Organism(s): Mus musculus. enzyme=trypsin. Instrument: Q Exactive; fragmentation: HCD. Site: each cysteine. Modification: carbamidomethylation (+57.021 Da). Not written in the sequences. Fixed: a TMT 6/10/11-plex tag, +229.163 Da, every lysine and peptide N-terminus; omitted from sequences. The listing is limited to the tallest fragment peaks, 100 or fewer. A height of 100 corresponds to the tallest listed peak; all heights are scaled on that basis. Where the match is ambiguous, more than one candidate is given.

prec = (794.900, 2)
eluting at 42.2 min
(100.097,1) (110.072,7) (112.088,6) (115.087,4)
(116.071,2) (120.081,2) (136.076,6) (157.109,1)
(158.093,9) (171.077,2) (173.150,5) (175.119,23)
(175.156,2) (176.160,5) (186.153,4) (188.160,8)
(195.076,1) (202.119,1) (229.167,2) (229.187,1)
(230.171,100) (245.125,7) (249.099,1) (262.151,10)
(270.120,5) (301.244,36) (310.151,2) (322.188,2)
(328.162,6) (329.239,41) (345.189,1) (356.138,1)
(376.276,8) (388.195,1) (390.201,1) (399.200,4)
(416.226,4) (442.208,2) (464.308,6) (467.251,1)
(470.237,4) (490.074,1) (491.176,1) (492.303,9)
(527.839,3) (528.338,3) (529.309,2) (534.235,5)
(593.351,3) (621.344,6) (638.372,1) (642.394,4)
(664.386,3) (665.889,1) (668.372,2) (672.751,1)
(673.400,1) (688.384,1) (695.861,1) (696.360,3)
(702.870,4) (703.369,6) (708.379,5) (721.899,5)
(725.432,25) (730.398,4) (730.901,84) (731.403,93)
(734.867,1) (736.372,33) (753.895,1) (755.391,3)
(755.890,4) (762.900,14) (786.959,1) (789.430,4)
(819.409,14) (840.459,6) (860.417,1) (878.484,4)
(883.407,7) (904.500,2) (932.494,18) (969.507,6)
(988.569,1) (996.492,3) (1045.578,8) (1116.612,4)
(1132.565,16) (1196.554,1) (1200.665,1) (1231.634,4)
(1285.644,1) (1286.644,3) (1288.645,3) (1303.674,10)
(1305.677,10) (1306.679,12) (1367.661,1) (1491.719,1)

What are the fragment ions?
112.088: imm. R-NH3, 136.076: imm. Y, 157.109: y1-H2O, 158.093: y1-NH3, 175.119: y1, 230.171: intact tag, 245.125: y2-NH3, 262.151: y2, 301.244: a1, 329.239: b1, 345.189: y6-NH3++, 416.226: y4-CH4SO, 464.308: a2, 492.303: b2, 529.309: y5-CH4SO, 593.351: a3, 621.344: b3, 642.394: y6-CH4SO, 688.384: y6-H2O, 708.379: a4, 736.372: b4, 762.900: p-CH4SO++, 789.430: y7-CH4SO, 819.409: b5-CH4SO, 883.407: b5, 932.494: b6-CH4SO, 996.492: b6, 1045.578: b7-CH4SO, 1116.612: b8-CH4SO

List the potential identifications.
{"VYEDM[Oxidation]ILAM[Oxidation]SR": "99%"}

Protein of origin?
Myomesin 2 (Myom2, Q14BI5), residues 1219 to 1229.

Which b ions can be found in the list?
b1, b2, b3, b4, b5 and b6.

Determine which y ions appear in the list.
y1 and y2.